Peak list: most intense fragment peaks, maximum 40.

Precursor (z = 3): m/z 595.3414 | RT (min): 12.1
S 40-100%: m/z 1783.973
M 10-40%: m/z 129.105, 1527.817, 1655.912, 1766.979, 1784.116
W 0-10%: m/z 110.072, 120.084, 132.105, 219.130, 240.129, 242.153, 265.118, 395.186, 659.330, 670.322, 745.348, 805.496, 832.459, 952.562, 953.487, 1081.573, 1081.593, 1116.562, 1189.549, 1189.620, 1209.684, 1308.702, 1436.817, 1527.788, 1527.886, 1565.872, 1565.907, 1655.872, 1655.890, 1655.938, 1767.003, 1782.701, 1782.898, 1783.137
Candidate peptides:
1) KKAVIQHFQEKVESL | 0.99
Modifications: none
Chemical formula: C81H134N22O23
Calculated monoisotopic mass: 1782.9992 Da
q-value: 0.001
Taxon: Homo sapiens
Residues the ladder does not order: A3-Q6, Q9-E10, K11-V12, S14-L15
Annotation: y13 (1527.817) | y14 (1655.912) | b7 (805.496) | b10 (1209.684) | b12 (1436.817) | immonium H (110.072) | b8 (952.562) | y9 (1116.562) | b13 (1565.872) | y2 (219.130)

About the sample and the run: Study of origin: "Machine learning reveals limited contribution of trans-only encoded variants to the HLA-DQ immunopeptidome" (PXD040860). Organism(s): Homo sapiens. Conditions of this sample: run type: fraction series; strain: IHW09084; material: HLA-homozygous B lymphoblastoid cells; medium: RPMI with 15% fetal bovine serum and sodium pyruvate; extract: HLA-DQ-bound peptides (SPVL3 antibody affinity eluate); fraction: RP-HPLC fraction 20. The peptides went into the measurement without being digested by a protease. Measurements were performed with TripleTOF 5600 as the instrument.